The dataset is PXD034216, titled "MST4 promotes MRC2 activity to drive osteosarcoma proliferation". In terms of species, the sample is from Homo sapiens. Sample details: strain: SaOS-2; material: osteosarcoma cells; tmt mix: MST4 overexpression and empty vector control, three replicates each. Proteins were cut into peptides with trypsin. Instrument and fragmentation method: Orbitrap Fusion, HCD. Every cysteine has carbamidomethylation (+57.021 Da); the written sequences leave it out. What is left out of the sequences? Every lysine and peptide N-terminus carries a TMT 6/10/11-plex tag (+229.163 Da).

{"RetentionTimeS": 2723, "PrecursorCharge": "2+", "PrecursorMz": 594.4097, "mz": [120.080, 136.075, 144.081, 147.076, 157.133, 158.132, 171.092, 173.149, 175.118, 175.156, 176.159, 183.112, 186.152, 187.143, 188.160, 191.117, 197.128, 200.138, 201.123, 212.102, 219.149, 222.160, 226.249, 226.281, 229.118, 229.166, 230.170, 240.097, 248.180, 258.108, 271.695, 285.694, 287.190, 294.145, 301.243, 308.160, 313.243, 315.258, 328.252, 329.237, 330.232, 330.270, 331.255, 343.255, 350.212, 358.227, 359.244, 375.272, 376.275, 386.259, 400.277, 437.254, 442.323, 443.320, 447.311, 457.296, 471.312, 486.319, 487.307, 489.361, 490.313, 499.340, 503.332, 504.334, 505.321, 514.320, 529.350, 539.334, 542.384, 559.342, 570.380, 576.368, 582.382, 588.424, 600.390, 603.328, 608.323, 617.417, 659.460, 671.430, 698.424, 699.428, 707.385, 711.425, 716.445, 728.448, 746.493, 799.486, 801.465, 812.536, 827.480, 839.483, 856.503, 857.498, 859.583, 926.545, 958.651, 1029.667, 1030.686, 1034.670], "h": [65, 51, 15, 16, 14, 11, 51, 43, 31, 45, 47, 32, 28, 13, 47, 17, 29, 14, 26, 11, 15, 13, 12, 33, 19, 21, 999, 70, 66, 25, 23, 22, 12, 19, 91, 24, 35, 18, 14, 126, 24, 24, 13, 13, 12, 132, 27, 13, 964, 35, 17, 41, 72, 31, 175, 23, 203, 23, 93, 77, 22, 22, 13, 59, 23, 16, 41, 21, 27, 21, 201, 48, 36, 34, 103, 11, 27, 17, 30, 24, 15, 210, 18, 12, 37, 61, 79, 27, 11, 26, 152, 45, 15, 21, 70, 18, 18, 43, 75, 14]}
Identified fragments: 230.170 (intact tag), 301.243 (a1), 329.237 (b1), 330.232 (y4^2+), 359.244 (y1-17), 376.275 (y1), 442.323 (b2), 489.361 (y2), 529.350 (b3), 582.382 (b4-18), 588.424 (y3), 600.390 (b4), 659.460 (y4), 746.493 (y5), 812.536 (b6), 859.583 (y6)
Likeliest peptide: VISAVIK - possible; else VLSAVLK - possible
Observed mass: 1186.805 Da